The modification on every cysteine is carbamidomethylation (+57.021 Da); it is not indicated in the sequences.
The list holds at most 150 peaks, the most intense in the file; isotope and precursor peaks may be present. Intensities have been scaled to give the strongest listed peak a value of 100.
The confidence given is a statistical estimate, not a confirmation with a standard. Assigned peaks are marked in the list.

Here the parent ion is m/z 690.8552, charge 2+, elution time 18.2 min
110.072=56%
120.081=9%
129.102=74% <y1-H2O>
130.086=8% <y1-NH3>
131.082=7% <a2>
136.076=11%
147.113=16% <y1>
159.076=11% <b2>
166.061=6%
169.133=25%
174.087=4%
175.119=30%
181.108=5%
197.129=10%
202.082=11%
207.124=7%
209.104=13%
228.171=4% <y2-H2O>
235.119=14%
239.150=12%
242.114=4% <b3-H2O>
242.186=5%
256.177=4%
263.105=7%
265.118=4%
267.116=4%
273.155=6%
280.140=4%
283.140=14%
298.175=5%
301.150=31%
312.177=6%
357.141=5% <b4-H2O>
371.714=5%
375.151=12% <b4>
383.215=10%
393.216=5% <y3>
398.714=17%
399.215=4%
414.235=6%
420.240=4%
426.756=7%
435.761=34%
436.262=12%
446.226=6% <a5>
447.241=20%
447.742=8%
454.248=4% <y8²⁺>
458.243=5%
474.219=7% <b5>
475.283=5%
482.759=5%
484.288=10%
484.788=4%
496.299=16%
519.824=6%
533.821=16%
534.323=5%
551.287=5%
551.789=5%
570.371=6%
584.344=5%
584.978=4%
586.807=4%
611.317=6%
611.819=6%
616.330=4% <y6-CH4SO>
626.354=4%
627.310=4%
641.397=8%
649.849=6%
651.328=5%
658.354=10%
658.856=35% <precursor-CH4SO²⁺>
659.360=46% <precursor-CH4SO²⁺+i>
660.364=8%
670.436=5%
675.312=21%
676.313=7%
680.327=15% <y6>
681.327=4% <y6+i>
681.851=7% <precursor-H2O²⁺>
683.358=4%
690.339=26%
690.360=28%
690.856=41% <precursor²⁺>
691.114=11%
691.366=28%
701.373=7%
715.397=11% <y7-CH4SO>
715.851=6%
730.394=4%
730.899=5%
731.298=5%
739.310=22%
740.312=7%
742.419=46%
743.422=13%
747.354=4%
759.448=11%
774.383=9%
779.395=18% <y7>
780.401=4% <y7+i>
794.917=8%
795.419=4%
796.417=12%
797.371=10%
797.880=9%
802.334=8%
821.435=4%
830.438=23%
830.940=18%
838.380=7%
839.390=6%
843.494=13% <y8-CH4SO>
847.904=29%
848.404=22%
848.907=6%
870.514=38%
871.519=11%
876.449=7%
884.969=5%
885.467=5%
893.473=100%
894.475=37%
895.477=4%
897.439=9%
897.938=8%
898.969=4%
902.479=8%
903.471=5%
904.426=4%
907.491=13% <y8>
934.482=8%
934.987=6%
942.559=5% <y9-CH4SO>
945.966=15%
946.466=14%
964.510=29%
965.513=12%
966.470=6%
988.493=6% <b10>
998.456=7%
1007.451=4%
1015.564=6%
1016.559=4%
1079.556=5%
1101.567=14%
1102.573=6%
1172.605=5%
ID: SATDVKVTADM(ox)VK (confidence 90%)
Mass error: -0.6 ppm
Matched intensity: 21%
From protein: Laminin subunit beta-1 (LAMB1, P07942)
Protein positions: 1584-1596
Observed mass: 1379.696 Da

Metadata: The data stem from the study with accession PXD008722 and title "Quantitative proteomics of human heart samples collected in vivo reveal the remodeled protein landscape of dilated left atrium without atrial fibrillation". The sample was obtained from Homo sapiens. Conditions of this sample: material: right atrium biopsy; clinical group: mitral valve regurgitation; fraction: 1. The protease here was trypsin. Fragmentation by HCD; spectra measured on Q Exactive.